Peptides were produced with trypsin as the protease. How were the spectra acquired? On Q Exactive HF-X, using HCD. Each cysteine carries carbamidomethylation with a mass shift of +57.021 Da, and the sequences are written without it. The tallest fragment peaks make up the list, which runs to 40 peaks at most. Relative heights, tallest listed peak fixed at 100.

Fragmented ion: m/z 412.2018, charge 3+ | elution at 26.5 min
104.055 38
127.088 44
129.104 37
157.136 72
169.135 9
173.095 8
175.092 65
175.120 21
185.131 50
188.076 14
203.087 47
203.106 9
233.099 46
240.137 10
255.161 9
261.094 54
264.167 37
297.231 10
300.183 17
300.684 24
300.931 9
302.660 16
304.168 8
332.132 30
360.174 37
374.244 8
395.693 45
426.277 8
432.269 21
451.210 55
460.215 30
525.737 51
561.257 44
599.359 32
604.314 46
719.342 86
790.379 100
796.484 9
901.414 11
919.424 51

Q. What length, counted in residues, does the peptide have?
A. 11 amino acid residues.

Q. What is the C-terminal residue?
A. Residue: arginine (R).

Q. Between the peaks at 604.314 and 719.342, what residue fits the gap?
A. That is a gap of 115.028, so it matches asparagine (N) with deamidation (residue mass 115.027).

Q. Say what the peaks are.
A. 175.120 = y(1) +R, 304.168 = y(2) +E, 604.314 = y(5) +GDK, 302.660 = y(5) 2+, 719.342 = y(6) +N(+0.98), 360.174 = y(6) 2+, 790.379 = y(7) +A, 395.693 = y(7) 2+, 919.424 = y(8) +E, 460.215 = y(8) 2+, 525.737 = y(9) 2+ +M, 561.257 = y(10) 2+ +A, 185.131 = b(2) +IA, 901.414 = y(8)-H2O, 451.210 = y(8)-H2O 2+, 157.136 = a(2), 175.092 = internal AM-CO, 203.087 = internal AM, 233.099 = internal ME-CO, 261.094 = internal ME, 332.132 = internal AME, 104.055 = imm M

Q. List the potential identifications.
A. IAMEAN(+0.98)GDKER, very high

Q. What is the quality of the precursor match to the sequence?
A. Referenced to the computed m/z of 412.1959, the error is +14.2 ppm.

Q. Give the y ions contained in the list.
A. y1, y2, y5, y6, y7, y8, y9 and y10.